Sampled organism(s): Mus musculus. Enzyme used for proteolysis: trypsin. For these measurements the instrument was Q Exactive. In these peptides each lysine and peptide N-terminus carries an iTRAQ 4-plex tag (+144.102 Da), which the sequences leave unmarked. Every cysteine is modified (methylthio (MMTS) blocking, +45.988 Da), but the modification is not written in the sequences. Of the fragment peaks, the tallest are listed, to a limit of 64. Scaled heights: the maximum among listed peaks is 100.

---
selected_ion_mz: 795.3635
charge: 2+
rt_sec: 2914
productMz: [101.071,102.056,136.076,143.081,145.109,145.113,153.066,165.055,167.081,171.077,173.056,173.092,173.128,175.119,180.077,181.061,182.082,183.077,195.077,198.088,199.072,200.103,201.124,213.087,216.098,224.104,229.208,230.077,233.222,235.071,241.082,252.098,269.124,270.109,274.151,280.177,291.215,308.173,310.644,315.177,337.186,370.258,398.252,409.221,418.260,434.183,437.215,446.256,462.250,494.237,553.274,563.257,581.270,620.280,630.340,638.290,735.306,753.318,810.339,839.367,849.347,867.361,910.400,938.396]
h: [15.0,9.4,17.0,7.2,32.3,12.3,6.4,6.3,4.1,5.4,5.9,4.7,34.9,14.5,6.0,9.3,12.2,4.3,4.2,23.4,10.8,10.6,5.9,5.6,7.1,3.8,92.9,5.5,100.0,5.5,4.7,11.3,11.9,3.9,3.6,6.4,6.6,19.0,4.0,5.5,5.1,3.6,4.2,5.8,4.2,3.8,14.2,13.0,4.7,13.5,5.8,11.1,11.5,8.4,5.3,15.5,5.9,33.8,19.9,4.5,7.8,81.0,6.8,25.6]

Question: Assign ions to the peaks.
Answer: 182.08 y1 | 308.17 b1 | 437.22 b2 | 494.24 b3 | 581.27 b4 | 638.29 b5 | 753.32 b6 | 810.34 b7 | 867.36 b8 | 938.40 b9 | 563.26 b4-H2O | 620.28 b5-H2O | 735.31 b6-H2O | 849.35 b8-H2O | 280.18 a1 | 409.22 a2 | 553.27 a4 | 839.37 a8 | 910.40 a9 | 200.10 int. GAA | 230.08 int. GDG | 101.07 Q immonium | 102.06 E immonium | 136.08 Y immonium | 145.11 intact tag

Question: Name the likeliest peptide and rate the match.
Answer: YEGSGDGGAAAQSLY
Certainty: secure, 99%

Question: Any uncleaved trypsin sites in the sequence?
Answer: None were missed.

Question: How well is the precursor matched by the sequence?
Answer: m/z (calc) = 795.3636; error = -0.2 ppm.